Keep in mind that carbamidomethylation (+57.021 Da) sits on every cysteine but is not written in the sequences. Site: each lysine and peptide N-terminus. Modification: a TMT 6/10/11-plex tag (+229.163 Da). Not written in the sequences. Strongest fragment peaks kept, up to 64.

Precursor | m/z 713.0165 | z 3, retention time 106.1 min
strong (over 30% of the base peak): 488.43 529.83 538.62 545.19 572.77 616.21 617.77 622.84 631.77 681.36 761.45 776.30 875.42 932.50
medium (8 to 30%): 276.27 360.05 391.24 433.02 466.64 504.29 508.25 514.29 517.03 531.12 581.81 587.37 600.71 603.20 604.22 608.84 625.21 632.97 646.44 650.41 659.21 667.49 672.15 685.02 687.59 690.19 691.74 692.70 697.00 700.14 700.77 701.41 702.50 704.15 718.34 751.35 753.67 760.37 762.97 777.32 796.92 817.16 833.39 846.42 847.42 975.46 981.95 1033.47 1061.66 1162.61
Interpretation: FHFGEQTWVCAPAMAR - 99%
Modified residues: only the fixed ones; Precursor mass error: +1.9 ppm; Explained intensity: 46%; Source protein: C2 domain-containing protein (PAPYR_10211, A0ABQ8UBG2); Residues: 178-193
Peaks accounted for: 360.05 (y3-17 or b4^2) | 488.43 (b6^2) | 514.29 (b2) | 531.12 (y9^2) | 538.62 (b7^2) | 545.19 (y5) | 616.21 (y6) | 622.84 (b8-18^2) | 631.77 (b8^2) | 681.36 (b9^2) | 718.34 (b4) | 761.45 (b10^2) | 776.30 (y7) | 777.32 (y7+i) | 796.92 (b11^2) | 875.42 (y8) | 975.46 (b6) | 981.95 (b15^2) | 1162.61 (y10)

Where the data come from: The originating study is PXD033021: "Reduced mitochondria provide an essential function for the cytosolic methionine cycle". Species: Paratrimastix pyriformis. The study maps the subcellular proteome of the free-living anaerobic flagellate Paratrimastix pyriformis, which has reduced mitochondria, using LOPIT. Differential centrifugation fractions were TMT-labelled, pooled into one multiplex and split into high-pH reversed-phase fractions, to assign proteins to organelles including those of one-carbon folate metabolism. Recorded for this sample: material: cells; tmt channels: differential centrifugation subcellular fractions (LOPIT). The proteins underwent trypsin digestion. The spectra come from Orbitrap Fusion, and fragmentation was by CID. MS2 resolution: low (0.5 m/z tolerance).